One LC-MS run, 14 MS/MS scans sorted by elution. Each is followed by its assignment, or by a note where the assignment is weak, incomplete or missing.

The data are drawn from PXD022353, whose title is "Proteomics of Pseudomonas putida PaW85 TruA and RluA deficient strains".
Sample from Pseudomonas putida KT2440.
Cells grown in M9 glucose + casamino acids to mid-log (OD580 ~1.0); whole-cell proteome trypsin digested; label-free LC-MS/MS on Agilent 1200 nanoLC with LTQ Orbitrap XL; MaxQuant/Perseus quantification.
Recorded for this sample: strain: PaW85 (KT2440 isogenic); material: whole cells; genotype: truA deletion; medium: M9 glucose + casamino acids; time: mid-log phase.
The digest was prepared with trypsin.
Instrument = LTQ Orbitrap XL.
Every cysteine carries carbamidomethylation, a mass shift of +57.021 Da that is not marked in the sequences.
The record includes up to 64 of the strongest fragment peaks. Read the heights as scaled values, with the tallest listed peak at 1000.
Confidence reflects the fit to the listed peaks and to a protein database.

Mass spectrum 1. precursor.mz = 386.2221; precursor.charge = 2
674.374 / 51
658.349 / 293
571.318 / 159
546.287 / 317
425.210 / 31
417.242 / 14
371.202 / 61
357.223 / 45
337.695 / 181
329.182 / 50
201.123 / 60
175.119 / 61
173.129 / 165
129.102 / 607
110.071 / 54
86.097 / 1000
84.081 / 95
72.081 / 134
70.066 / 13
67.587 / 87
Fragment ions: Imm-P at 70.066; Imm-L/I at 86.097; a2 at 173.129; y1 at 175.119; b2 at 201.123; y3 at 417.242; y5 at 571.318; y6 at 658.349
Suggested sequence: LSGPLER - tentative; or LSSLHSK - doubtful; or LSAVPER - doubtful

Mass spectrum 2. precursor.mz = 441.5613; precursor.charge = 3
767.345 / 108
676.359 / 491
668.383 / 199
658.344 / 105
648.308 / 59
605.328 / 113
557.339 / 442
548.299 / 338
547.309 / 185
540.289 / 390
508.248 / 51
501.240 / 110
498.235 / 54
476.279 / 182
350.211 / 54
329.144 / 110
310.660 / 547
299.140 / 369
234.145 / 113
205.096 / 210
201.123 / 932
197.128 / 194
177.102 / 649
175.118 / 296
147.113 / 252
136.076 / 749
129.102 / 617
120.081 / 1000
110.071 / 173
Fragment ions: Imm-F at 120.081; y1-H2O at 129.102; y1 at 147.113; y2 at 234.145; internal QAE at 329.144; b5 at 501.240; y5 at 547.309; b6 at 648.308; y6-NH3 at 658.344
Suggested sequence: ASRDAFQAELSK - confident

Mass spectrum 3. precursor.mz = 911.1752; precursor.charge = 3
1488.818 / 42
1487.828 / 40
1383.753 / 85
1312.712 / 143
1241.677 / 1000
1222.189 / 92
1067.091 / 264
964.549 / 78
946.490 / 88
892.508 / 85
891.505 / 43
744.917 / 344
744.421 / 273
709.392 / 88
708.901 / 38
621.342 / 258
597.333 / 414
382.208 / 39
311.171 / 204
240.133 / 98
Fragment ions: nothing assigned
Suggested sequence: no reliable match

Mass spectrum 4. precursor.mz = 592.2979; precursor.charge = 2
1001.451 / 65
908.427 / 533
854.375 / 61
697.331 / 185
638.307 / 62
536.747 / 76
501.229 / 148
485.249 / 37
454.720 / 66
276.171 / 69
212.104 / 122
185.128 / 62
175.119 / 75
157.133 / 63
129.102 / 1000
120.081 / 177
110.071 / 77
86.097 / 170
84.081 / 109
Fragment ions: Imm-K-NH3 at 84.081; Imm-F at 120.081; y1 at 175.119; b2 at 276.171; y7(2+) at 454.720; y3 at 485.249; y5 at 697.331; y7 at 908.427
Suggested sequence: FKPNPDYFR - leaning

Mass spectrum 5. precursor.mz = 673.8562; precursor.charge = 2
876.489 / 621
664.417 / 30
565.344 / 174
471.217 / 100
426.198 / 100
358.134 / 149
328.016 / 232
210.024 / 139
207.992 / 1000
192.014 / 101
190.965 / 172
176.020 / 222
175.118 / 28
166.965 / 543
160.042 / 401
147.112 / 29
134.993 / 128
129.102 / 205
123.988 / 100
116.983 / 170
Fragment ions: y1-H2O at 129.102; y1 at 147.112; b4 at 358.134; b5 at 471.217; y5 at 565.344; y6 at 664.417; y8 at 876.489
Suggested sequence: ADGNLPDVPALHK - fairly confident

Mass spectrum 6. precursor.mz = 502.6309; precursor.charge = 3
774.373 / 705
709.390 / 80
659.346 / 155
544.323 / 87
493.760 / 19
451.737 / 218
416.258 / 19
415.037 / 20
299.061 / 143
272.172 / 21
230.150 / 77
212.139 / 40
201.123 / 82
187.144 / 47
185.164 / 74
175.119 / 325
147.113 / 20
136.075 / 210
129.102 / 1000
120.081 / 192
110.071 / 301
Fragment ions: Imm-H at 110.071; b2(2+) at 129.102; y1 at 175.119; y3 at 416.258; b5 at 544.323
Suggested sequence: KKGVMRPGHVQLR - doubtful; or KKGVMRPGHVQIR - doubtful

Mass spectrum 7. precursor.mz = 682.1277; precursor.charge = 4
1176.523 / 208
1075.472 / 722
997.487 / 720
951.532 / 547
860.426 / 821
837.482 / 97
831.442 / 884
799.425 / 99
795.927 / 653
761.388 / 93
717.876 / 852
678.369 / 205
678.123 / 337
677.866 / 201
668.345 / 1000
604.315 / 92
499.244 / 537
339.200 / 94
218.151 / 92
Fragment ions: y2 at 218.151; internal PLQ at 339.200; b9(2+) at 499.244; b11(2+) at 604.315; b12(2+) at 668.345; prec-NH3(4+) at 677.866; b13(2+) at 717.876; b22(3+) at 761.388; b15(2+) at 795.927; b16(2+) at 831.442; y8 at 837.482; b8 at 860.426; y9 at 951.532; b9 at 997.487
Suggested sequence: FRDAVAAEHPLQVVGAINANHALLAK - fairly confident

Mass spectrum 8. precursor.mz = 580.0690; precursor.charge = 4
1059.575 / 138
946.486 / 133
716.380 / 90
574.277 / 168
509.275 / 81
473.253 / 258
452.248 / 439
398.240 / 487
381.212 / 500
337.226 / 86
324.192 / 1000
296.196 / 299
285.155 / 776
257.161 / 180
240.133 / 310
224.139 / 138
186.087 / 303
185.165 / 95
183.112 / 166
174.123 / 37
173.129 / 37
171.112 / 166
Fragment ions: nothing assigned
Suggested sequence: unidentified

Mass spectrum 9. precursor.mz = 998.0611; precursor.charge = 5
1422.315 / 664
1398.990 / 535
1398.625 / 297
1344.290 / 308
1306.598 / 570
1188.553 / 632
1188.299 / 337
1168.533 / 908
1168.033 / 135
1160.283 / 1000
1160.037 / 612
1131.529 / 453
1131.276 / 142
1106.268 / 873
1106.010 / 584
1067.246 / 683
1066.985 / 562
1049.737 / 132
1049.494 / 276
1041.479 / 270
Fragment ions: nothing assigned
Suggested sequence: no confident match

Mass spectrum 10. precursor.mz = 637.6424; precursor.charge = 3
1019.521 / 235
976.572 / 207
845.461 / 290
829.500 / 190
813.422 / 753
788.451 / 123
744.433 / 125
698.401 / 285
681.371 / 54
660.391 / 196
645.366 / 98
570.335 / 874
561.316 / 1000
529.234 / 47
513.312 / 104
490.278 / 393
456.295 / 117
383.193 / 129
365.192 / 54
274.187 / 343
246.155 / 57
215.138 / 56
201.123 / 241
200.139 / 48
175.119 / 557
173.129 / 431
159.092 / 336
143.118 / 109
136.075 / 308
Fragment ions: y1 at 175.119; y4 at 490.278; y5 at 561.316; y6 at 660.391; y8 at 788.451; y9 at 845.461; y11 at 1019.521
Suggested sequence: EEGIFCGVSSGGAVAAMLR - fairly confident

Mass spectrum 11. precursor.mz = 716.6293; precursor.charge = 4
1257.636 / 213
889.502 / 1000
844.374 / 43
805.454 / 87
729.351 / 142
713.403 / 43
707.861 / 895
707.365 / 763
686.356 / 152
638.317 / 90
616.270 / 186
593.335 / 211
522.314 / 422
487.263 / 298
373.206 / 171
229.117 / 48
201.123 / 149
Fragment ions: a2 at 201.123; b2 at 229.117; y4 at 522.314; y16(3+) at 593.335; internal PFEGAN at 616.270; y12(2+) at 713.403; y14(2+) at 805.454; b8 at 844.374; y16(2+) at 889.502
Suggested sequence: VEPFEGANIEPAALEFTGIKLDHPLR - tentative

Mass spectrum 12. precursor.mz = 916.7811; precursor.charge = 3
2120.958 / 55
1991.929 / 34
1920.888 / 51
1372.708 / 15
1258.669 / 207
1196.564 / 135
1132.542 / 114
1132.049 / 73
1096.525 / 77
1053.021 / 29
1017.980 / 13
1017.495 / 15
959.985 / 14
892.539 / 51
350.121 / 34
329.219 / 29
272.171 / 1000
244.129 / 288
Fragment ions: b3 at 244.129; y2 at 272.171; y17(2+) at 959.985; y18(2+) at 1017.495; y19(2+) at 1053.021; y20(2+) at 1096.525; y21(2+) at 1132.049; y21(2+) 13C at 1132.542; y22(2+) at 1196.564
Suggested sequence: TAAIEASADALDMTFAPMVDIARDPR - fairly confident

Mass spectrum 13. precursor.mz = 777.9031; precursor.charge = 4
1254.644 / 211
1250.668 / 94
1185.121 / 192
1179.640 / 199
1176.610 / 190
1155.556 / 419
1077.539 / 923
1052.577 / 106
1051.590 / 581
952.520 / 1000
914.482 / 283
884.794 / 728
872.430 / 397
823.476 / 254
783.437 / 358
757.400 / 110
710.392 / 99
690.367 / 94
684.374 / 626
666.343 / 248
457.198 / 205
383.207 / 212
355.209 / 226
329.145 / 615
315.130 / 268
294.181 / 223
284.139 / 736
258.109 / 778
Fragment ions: internal EQ at 258.109; internal PW at 284.139; internal GEQ at 315.130; b4 at 329.145; y3 at 355.209; internal PWV at 383.207; b5 at 457.198; internal PWVIGH at 690.367; y6 at 710.392; y22(3+) at 757.400; y7 at 823.476; y25(3+) at 884.794; y8 at 952.520; y9 at 1051.590; y23-NH3(2+) at 1176.610; y10 at 1179.640; y23(2+) at 1185.121; y11 at 1250.668
Suggested sequence: AAGEQPWVIGHIAEAAEGAAQVELQNLKAH - fairly confident
Likely interfering peptide: TKVDVDVDPWVYMVGLGYKF [z=3] - y2 at 294.181; y6 at 684.374; y7 at 783.437; b8 at 872.430; y8 at 914.482; y9 at 1077.539

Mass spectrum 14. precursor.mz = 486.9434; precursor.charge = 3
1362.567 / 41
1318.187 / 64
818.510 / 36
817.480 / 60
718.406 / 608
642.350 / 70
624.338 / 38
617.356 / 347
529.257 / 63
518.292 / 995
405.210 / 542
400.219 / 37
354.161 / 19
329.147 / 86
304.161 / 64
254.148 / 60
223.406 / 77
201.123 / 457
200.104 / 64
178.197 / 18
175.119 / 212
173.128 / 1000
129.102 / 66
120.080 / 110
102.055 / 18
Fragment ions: Imm-E at 102.055; a2 at 173.128; y1 at 175.119; internal AQ at 200.104; b2 at 201.123; b3-H2O at 254.148; y2 at 304.161; internal AQE at 329.147; b4 at 400.219; y3 at 405.210; y4 at 518.292; b5 at 529.257; y5 at 617.356; b6-H2O at 624.338; b6 at 642.350; y6 at 718.406; y7 at 817.480
Suggested sequence: SLAQELVTVLTER - confident